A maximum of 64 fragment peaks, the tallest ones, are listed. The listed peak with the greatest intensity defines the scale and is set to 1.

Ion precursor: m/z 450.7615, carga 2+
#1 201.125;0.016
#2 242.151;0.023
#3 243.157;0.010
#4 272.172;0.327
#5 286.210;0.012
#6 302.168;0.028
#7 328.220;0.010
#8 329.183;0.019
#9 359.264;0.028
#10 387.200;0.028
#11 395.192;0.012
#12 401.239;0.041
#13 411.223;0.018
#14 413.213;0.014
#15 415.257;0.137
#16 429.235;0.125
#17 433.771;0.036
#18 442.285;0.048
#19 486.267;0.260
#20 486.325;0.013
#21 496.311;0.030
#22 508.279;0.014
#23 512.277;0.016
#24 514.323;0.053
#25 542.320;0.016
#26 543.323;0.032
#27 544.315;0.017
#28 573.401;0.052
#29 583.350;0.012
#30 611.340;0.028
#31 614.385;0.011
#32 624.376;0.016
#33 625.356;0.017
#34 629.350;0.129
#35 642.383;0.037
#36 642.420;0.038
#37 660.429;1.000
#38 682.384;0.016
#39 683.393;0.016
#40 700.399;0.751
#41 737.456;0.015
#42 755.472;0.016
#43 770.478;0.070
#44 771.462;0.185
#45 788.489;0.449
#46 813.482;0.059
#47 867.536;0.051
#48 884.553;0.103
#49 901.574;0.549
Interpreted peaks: 201.125 is b2, 272.172 is y2, 387.200 is y3, 415.257 is b3, 429.235 is int. K[hydroxyisobutyryl]VD, 486.267 is y4, 486.325 is a4, 496.311 is b4-18, 514.323 is b4, 542.320 is int. LK[hydroxyisobutyryl]VD, 611.340 is b5-18, 629.350 is b5, 682.384 is y5-18, 700.399 is y5, 813.482 is y6
Assignment: SLK[hydroxyisobutyryl]VDPR (90%)
PTMs: hydroxyisobutyrylation on K3 | Chemical formula: C39H69N11O13 | Share of listed intensity explained: 40% | Bond coverage: 5 of 6 | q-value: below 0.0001 | Source protein: Hsp90 co-chaperone Cdc37 (Cdc37, Q61081) | Species: Mus musculus | Neutral mass: 899.508 Da | Order not fixed by the main ion series: P6-R7

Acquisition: Material from Mus musculus was analysed. Experimental condition: material: kidney. The digestion used trypsin. Source instrument: timsTOF Pro. These are deconvoluted peaks, so an ion of higher charge, the precursor included, can appear at its 1+ m/z.